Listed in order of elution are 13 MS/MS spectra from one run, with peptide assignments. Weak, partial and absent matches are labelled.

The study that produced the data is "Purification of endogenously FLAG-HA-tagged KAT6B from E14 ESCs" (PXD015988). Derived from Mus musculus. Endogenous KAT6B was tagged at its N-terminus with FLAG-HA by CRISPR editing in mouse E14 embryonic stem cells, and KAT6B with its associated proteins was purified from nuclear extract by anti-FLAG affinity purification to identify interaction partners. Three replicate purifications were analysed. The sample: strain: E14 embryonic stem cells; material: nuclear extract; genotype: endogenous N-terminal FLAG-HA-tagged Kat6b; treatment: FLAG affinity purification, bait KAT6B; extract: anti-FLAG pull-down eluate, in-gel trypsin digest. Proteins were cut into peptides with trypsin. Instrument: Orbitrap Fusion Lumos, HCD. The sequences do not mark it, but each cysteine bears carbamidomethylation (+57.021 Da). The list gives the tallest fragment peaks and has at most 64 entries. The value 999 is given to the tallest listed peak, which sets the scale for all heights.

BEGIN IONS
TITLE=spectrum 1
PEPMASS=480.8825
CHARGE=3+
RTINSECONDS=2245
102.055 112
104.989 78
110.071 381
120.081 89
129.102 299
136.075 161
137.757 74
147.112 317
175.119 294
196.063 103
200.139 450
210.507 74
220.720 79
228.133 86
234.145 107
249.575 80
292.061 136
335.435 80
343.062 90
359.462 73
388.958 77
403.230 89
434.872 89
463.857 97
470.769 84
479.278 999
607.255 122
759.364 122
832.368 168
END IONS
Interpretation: NIDEHANEDVER
Assignment confidence: leaning, 75%
Peak annotations: imm(E) at 102.055 | imm(H) at 110.071 | y1 at 175.119 | a2 at 200.139 | b2 at 228.133 | y3 at 403.230 | y10^2 at 607.255 | y7 at 832.368

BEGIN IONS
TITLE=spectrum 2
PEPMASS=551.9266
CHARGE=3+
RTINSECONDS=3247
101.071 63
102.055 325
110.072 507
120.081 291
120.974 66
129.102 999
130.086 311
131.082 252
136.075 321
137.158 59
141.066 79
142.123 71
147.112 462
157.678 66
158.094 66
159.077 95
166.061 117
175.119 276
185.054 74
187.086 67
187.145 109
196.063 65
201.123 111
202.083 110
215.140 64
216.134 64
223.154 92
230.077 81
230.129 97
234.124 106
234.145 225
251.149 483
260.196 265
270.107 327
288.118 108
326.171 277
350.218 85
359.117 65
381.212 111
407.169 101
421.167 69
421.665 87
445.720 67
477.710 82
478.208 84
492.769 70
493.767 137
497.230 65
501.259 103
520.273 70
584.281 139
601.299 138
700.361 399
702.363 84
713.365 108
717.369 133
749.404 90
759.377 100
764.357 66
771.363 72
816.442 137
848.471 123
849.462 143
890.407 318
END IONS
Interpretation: NDEKGCHLVGYFSK
Assignment confidence: confident, 99%
PTMs: only the fixed ones
Order not fixed by the main ion series: N1-D2, G5-H7, G10-Y11
Peak annotations: imm(E) at 102.055 | imm(H) at 110.072 | imm(F) at 120.081 | y1-H2O at 129.102 | y1-NH3 at 130.086 | imm(Y) at 136.075 | y1 at 147.112 | a2 at 202.083 | y2-H2O at 216.134 | b2 at 230.077 | y2 at 234.145 | internal HLV at 350.218 | b3 at 359.117 | y3 at 381.212 | b7^2 at 421.167 | b8^2 at 477.710 | b8^2+i at 478.208 | y10^2 at 584.281 | y5 at 601.299 | y6 at 700.361

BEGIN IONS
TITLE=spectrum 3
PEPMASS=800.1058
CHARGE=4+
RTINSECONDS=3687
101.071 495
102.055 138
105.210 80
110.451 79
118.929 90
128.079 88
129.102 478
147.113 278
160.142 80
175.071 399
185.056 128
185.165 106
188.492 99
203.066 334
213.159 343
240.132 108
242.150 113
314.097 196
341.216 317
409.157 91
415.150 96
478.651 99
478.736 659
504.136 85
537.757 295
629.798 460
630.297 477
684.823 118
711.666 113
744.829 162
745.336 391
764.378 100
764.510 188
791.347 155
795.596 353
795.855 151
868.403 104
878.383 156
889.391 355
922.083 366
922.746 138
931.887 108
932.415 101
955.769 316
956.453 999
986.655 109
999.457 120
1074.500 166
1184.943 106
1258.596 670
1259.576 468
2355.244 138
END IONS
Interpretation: unassigned

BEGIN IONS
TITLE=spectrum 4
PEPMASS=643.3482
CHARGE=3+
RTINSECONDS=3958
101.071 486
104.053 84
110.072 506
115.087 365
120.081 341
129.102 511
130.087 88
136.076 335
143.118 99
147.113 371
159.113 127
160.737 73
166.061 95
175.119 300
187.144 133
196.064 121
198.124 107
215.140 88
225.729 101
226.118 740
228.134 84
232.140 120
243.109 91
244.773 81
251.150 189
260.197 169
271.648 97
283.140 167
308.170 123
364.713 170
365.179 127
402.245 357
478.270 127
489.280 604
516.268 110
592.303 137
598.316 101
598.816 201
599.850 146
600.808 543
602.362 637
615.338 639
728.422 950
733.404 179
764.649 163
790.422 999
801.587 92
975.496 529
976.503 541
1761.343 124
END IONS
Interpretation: IHQHVLPQGQGMLSGIGR
Assignment confidence: confident, 99%
PTMs: none
Order not fixed by the main ion series: I1-H2, Q3-H4, P7-Q8, G9-Q10, G15-I16
Peak annotations: imm(Q) at 101.071 | imm(M) at 104.053 | imm(H) at 110.072 | y1 at 175.119 | internal PQ-CO at 198.124 | internal PQ at 226.118 | internal GIG at 228.134 | y2 at 232.140 | internal GQG at 243.109 | b2 at 251.150 | internal PQG at 283.140 | b5^2 at 308.170 | b6^2 at 364.713 | y4 at 402.245 | y5 at 489.280 | b4 at 516.268 | y12-NH3^2 at 592.303 | b11^2 at 598.316 | y12^2 at 600.808 | y6 at 602.362 | b5 at 615.338 | b6 at 728.422 | y7 at 733.404 | y8 at 790.422 | y10 at 975.496 | y10+i at 976.503

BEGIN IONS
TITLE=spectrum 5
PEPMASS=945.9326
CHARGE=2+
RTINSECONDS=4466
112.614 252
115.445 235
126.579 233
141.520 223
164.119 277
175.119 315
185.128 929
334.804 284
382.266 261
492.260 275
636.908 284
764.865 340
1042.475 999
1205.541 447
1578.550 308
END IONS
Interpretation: ALVNCQYSSATFSTGER
Assignment confidence: fairly confident, 90%
PTMs: only the fixed ones
Order not fixed by the main ion series: A1-L2, V3-Q6, S8-E16
Peak annotations: y1 at 175.119 | b2 at 185.128 | y10 at 1042.475 | y11 at 1205.541

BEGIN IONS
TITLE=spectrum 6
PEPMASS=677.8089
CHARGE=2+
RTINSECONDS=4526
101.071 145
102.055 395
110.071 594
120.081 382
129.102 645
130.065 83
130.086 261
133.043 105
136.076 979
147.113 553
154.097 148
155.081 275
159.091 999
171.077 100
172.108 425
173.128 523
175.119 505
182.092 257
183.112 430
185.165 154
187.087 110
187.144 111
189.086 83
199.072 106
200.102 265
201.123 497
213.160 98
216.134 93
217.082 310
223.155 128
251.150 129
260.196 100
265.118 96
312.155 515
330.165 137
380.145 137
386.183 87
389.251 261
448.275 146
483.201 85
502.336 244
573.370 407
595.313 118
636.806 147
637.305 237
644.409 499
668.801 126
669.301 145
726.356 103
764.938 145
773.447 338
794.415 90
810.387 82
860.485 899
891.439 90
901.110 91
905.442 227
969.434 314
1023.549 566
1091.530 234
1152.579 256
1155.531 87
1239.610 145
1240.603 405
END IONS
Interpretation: QAWDQMM[Oxidation]STLK
Assignment confidence: fairly confident, 85%
Lower-ranked matches: QAWDQM[Oxidation]MSTLK (doubtful, 15%)
PTMs: oxidation on M7
Order not fixed by the main ion series: Q1-A2, D4-Q5, S8-T9
Peak annotations under the best match: a1 at 101.071 | y1-H2O at 129.102 | y1-NH3 at 130.086 | y1 at 147.113 | imm(W) at 159.091 | a2 at 172.108 | b2-H2O at 182.092 | b2 at 200.102 | y2 at 260.196 | b3 at 386.183 | y4 at 448.275 | b4-H2O at 483.201 | y5 at 595.313 | precursor-H2O^2 at 668.801 | precursor-NH3^2 at 669.301 | y6 at 726.356 | y8-CH4SO at 905.442 | y8 at 969.434 | y9 at 1155.531
Looks chimeric with: ISEYSEAAITIR (2+), giving y1 at 175.119 | b2 at 201.123 | b3 at 330.165 | y3 at 389.251 | y4 at 502.336 | y5 at 573.370 | y6 at 644.409 | y7 at 773.447 | y8 at 860.485 | y9 at 1023.549

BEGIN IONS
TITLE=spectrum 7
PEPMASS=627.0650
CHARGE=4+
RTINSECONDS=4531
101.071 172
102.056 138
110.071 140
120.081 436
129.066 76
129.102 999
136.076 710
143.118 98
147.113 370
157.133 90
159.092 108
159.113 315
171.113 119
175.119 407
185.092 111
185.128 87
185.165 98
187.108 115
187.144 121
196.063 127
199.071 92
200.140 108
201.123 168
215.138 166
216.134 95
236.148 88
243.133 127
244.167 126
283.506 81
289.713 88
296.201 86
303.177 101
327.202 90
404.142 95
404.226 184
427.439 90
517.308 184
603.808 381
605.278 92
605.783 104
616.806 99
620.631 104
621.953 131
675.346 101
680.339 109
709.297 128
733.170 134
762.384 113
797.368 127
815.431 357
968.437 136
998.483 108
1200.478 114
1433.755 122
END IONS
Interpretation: not identified

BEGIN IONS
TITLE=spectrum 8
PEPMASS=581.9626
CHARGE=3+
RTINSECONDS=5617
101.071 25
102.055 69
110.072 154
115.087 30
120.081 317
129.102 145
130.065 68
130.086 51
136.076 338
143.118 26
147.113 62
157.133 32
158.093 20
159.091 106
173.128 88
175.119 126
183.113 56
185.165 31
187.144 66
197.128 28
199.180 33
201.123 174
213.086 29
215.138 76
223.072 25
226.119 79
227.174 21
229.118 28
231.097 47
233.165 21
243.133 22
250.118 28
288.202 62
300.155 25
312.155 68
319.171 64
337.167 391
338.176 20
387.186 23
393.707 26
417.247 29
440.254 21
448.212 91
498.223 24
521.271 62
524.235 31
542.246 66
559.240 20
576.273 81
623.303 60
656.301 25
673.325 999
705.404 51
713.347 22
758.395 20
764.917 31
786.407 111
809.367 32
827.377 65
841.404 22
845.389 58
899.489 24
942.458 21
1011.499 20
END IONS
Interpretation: EVTETVDALLPQEGSR
Assignment confidence: confident, 99%
PTMs: none
Order not fixed by the main ion series: E1-V2, T3-A8, G14-S15
Peak annotations: imm(Q) at 101.071 | a1 at 102.055 | y1-NH3 at 158.093 | y1 at 175.119 | internal LL-CO at 199.180 | a2 at 201.123 | internal TE-H2O at 213.086 | internal PQ at 226.119 | internal LL at 227.174 | b2 at 229.118 | internal TE at 231.097 | internal DAL at 300.155 | b3-H2O at 312.155 | y3 at 319.171 | y6^2 at 337.167 | internal TVDA at 387.186 | y7^2 at 393.707 | y4 at 448.212 | b5-H2O at 542.246 | y5-NH3 at 559.240 | y5 at 576.273 | y6-NH3 at 656.301 | y6 at 673.325 | y7 at 786.407 | b8-H2O at 827.377 | b8 at 845.389 | y8 at 899.489

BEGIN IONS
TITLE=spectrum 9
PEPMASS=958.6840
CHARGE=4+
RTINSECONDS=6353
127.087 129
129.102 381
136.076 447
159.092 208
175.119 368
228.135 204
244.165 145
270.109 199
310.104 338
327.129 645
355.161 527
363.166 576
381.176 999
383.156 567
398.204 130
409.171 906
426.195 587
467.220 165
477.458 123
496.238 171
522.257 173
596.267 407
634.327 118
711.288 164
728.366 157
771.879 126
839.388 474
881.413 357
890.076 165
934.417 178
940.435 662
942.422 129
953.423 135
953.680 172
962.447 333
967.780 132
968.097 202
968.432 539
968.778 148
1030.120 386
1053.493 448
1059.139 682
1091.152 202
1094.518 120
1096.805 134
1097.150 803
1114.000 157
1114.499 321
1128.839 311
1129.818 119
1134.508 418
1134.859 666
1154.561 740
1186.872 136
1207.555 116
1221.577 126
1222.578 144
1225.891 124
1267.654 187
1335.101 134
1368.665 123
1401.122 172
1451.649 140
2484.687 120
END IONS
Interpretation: none found

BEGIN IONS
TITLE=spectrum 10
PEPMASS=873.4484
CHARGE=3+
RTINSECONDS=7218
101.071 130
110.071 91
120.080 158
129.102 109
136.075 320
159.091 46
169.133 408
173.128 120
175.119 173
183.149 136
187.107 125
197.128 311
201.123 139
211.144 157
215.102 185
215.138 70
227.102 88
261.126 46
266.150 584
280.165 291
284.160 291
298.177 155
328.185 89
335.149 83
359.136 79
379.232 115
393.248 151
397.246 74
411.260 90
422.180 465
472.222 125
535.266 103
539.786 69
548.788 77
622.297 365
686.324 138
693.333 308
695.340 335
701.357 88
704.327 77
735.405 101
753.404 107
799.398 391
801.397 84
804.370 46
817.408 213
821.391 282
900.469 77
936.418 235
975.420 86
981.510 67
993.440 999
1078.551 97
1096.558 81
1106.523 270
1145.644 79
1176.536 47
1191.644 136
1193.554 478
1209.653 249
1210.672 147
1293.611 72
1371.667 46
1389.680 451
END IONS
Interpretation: DILM[Oxidation]TQTPLSLPVSLGDQASISCR
Assignment confidence: fairly confident, 90%
PTMs: oxidation on M4
Order not fixed by the main ion series: D1-T7, P8-L11, P12-V13
Peak annotations: imm(Q) at 101.071 | internal PV-CO at 169.133 | y1 at 175.119 | internal PL-CO at 183.149 | internal VS at 187.107 | internal PV at 197.128 | a2 at 201.123 | internal PL at 211.144 | internal LM[Oxidation] at 261.126 | internal PVS-H2O at 266.150 | internal PLS-H2O at 280.165 | internal PVS at 284.160 | internal PLS at 298.177 | y2 at 335.149 | internal SLPV at 397.246 | internal PLSL at 411.260 | y3 at 422.180 | y4 at 535.266 | y5 at 622.297 | y6 at 693.333 | y13^2 at 695.340 | y7-NH3 at 804.370 | y7 at 821.391 | y17^2 at 900.469 | y8 at 936.418 | y9-H2O at 975.420 | y9 at 993.440 | y10 at 1106.523 | y11-NH3 at 1176.536 | y11 at 1193.554 | y13-H2O at 1371.667 | y13 at 1389.680

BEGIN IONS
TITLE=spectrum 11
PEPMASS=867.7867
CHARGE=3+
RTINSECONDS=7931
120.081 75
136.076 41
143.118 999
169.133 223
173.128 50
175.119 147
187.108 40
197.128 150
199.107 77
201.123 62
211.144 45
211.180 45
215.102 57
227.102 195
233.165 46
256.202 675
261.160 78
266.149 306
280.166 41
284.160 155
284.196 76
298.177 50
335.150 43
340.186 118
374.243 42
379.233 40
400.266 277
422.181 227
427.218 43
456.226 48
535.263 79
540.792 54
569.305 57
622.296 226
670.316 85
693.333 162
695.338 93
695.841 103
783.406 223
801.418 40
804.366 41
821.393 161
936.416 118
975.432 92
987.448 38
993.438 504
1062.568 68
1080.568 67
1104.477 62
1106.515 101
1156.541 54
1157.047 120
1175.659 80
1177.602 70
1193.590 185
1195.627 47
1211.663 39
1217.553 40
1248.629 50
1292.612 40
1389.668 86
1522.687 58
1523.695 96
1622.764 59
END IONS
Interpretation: GVLM[Oxidation]TQSPLSLPVRLGDQASISCR
Assignment confidence: fairly confident, 90%
PTMs: oxidation on M4
Order not fixed by the main ion series: G1-R14
Peak annotations: y1 at 175.119 | internal SPL-H2O at 280.166 | internal SPL at 298.177 | y2 at 335.150 | y3 at 422.181 | y4 at 535.263 | y5 at 622.296 | y6 at 693.333 | y7-NH3 at 804.366 | y7 at 821.393 | y8 at 936.416 | y9-H2O at 975.432 | y9 at 993.438 | y10 at 1106.515

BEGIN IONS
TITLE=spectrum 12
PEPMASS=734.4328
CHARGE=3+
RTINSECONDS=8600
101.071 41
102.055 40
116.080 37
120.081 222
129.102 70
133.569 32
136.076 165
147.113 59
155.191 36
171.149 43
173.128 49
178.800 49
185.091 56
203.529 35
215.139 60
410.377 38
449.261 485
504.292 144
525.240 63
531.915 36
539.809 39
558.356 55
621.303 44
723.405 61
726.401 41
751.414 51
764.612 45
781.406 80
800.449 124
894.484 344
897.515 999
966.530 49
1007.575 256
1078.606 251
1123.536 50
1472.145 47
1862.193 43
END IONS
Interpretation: APILQEEILALIPNQNALLK
Assignment confidence: fairly confident, 90%
PTMs: none
Order not fixed by the main ion series: A1-E7, N14-Q15, N16-L19
Peak annotations: imm(Q) at 101.071 | imm(E) at 102.055 | y1-H2O at 129.102 | y1 at 147.113 | y8^2 at 449.261 | internal PNQNA at 525.240 | y5 at 558.356 | b7 at 781.406 | y7 at 800.449 | b8 at 894.484 | y8 at 897.515 | b9 at 1007.575 | b10 at 1078.606

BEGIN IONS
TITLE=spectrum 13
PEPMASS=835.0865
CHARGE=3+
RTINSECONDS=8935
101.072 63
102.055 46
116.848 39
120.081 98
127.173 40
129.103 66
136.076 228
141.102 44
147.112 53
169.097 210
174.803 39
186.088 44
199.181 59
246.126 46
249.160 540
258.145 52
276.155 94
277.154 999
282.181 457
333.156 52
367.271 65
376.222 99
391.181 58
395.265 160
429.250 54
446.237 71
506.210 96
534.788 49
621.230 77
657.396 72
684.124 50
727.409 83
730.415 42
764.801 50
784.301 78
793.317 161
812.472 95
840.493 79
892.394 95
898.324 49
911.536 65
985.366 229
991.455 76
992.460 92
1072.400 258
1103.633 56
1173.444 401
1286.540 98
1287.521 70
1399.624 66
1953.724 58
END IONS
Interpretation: unassigned